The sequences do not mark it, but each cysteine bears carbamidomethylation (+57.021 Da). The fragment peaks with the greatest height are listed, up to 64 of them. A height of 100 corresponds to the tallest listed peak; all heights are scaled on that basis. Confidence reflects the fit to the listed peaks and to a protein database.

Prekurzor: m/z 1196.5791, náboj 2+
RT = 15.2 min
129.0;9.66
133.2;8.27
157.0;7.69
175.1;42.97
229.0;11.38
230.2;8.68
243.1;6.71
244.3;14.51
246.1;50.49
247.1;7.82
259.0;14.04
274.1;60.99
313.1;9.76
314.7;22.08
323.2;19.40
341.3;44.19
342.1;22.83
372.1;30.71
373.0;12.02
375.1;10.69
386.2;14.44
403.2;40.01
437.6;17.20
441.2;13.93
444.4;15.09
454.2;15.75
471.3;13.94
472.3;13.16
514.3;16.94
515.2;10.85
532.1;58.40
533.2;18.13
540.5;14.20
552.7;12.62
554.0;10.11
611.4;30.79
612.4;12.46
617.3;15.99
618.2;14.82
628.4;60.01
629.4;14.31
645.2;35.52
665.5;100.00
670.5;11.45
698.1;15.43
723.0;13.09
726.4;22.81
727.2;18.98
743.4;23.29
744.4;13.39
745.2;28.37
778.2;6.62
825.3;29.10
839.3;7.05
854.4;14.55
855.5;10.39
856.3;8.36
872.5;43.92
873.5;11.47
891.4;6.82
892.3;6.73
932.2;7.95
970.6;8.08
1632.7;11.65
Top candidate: CLEELVFGDVENDEDALLRR (very strong)
Modified residues: only the fixed ones
Theoretical neutral mass: 2391.1376 Da
Intensity explained: 59%
Bond coverage: 13 of 19
Order not fixed by the main ion series: C1-L2, V10-D13, A16-L17, L18-R19
Fragment ions: y1 (175.1) | y3 (444.4) | y5 (628.4) | y6 (743.4) | y7 (872.5) | y11(2+) (665.5) | y12(2+) (723.0) | b2 (274.1) | b3 (403.2) | b4 (532.1) | b5 (645.2) | b6 (744.4) | b7 (891.4) | y1-H2O (157.0) | y2-H2O (313.1) | y4-NH3 (540.5) | y5-NH3 (611.4) | y7-H2O (854.4) | b4-H2O (514.3) | b6-H2O (726.4) | b14-NH3 (1632.7) | a2 (246.1) | a3 (375.1) | a5 (617.3) | b4 M+1 (533.2) | y5-NH3 M+1 (612.4) | y5 M+1 (629.4)

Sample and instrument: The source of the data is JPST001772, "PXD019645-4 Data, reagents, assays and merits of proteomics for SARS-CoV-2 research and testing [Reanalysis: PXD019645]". Spectral libraries for DIA and PRM assays of viral proteins were also generated. Digestion protease: trypsin. Spectra were acquired on Orbitrap Fusion Lumos. Expect fragment mass errors of up to 0.5 m/z.